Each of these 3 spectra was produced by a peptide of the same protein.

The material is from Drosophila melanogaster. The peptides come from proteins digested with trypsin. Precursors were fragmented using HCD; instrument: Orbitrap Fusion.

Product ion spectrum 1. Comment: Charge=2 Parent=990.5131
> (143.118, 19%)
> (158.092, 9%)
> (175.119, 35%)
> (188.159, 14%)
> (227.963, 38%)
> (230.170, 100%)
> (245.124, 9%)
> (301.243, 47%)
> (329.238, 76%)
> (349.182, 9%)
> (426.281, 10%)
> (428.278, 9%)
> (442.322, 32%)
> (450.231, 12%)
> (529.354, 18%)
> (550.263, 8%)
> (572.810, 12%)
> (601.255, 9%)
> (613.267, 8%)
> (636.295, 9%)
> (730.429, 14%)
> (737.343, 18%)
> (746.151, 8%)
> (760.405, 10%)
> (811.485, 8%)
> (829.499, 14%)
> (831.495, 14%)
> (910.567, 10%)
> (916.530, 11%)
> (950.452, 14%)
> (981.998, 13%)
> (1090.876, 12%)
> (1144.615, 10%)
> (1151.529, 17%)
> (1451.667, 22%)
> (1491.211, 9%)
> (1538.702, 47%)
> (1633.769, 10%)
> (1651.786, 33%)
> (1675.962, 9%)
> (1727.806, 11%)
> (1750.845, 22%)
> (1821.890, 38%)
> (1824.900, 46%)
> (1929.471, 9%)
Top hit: [TMT6plex]-VISGGSVSNNVTGETSSR
Confidence: 99%
Peak annotations:
y1-NH3 158.092
y1 175.119
whole tag 230.170
y2-NH3 245.124
a1 301.243
b1 329.238
y3 349.182
b2 442.322
y4 450.231
b3 529.354
y6 636.295
b6 730.429
y7 737.343
b7-H2O 811.485
b7 829.499
b8 916.530
y9 950.452
prec-NH3^2+ 981.998
b10 1144.615
y11 1151.529
y15 1451.667
y16 1538.702
y17-H2O 1633.769
y17 1651.786

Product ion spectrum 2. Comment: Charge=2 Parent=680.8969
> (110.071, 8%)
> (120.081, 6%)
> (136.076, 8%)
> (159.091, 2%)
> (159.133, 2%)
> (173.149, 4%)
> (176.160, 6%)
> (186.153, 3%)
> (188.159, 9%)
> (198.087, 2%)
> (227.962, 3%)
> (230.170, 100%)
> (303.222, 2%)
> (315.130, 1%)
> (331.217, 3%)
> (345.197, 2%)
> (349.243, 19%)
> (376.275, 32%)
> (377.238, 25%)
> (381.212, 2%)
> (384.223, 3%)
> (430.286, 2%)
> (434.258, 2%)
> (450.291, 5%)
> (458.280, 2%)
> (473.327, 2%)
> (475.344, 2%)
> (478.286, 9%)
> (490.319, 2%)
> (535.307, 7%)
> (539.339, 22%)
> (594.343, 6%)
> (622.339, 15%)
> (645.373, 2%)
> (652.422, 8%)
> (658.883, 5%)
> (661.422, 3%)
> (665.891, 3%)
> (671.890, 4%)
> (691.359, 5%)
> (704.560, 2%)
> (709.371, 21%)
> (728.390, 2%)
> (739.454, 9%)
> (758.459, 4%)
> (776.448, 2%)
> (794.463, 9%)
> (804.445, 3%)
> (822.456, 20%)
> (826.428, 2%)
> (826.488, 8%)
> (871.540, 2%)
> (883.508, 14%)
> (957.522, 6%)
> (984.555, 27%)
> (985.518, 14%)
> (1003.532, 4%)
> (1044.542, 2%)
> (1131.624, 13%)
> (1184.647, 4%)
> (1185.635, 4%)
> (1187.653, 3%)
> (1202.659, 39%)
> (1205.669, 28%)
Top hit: [TMT6plex]-FTGSSLYK[TMT6plex]
Confidence: 99%
Peak annotations:
immonium F 120.081
immonium Y 136.076
whole tag 230.170
a1 349.243
y1 376.275
b1 377.238
a2 450.291
b2 478.286
b3 535.307
y2 539.339
a4 594.343
b4 622.339
y3 652.422
prec-H2O^2+ 671.890
b5-H2O 691.359
b5 709.371
y4 739.454
a6 794.463
b6-H2O 804.445
b6 822.456
y5 826.488
y6 883.508
a7 957.522
y7 984.555
b7 985.518

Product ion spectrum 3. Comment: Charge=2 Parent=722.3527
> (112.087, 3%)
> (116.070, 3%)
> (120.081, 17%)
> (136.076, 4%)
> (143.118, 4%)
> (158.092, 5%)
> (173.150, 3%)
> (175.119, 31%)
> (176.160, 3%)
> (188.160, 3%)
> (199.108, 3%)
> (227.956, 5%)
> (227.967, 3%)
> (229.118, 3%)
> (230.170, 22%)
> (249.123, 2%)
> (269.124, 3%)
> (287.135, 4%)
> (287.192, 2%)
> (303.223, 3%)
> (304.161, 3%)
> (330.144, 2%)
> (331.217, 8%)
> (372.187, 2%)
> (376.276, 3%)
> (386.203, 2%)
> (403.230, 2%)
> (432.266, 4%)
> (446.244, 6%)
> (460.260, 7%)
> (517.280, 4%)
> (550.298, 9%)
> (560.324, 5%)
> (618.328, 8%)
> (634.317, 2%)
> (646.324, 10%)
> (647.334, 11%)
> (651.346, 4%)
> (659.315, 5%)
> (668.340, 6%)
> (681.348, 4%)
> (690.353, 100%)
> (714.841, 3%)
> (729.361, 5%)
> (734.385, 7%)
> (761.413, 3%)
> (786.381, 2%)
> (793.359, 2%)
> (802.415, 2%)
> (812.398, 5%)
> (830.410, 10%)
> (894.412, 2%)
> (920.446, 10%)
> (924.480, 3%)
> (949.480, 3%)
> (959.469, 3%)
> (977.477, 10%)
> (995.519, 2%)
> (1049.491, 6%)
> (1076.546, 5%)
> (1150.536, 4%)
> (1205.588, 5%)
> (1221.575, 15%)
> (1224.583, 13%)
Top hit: [TMT6plex]-TEGEM[Oxidation]TFVER
Confidence: 99%
Peak annotations:
immonium R-NH3 112.087
immonium F 120.081
y1-NH3 158.092
y1 175.119
whole tag 230.170
y2-NH3 287.135
a1 303.223
y2 304.161
b1 331.217
y3-NH3 386.203
y3 403.230
a2 432.266
b2 460.260
b3 517.280
y4 550.298
a4 618.328
y5-NH3 634.317
b4 646.324
y5 651.346
prec-CH4SO^2+ 690.353
b5-CH4SO 729.361
y6-CH4SO 734.385
b5 793.359
b6-CH4SO 830.410
b6 894.412
y8-CH4SO 920.446
b7-CH4SO 977.477
y9-CH4SO 1049.491
b8-CH4SO 1076.546
b9-CH4SO 1205.588

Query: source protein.
SAXO downstream of blistered (Sdb, A1Z9M5).